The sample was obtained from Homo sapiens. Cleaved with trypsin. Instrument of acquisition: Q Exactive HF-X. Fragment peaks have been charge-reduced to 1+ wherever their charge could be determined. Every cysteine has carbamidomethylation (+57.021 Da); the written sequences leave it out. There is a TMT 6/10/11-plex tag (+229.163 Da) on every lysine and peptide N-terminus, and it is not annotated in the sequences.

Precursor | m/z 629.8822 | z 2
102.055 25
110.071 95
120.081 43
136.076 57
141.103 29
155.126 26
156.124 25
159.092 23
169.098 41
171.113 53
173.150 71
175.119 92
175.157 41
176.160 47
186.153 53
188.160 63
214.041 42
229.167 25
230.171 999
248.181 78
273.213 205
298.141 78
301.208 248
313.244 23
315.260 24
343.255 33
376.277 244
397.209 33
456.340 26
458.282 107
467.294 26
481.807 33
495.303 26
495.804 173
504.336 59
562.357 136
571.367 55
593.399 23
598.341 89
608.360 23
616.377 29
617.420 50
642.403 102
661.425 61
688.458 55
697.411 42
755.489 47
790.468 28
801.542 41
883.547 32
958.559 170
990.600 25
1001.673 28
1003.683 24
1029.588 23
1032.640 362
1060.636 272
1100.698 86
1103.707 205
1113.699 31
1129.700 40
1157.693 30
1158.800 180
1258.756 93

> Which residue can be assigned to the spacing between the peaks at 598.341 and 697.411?
The distance between the peaks is 99.070, which fits the residue mass of valine (V), 99.068.

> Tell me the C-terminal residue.
Residue: lysine (K).

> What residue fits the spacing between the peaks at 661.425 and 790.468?
Peak-to-peak difference 129.043; matches glutamate (E), residue mass 129.043.

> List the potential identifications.
APAEVWK
Probability: 0.99

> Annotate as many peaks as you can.
y1 +K	376.277
y2 +W	562.357
y3 +V	661.425
y4 +E	790.468
y6 +PA	958.559
b1 +A	301.208
b4 +PAE	598.341
b5 +V	697.411
a1	273.213
precursor	1258.756
internal-PAE	298.141
internal-PAEV	397.209
immonium E	102.055
immonium W	159.092
whole tag	230.171

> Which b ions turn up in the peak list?
b1, b4 and b5.

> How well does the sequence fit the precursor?
The computed m/z is 629.8816; the error is therefore +0.9 ppm.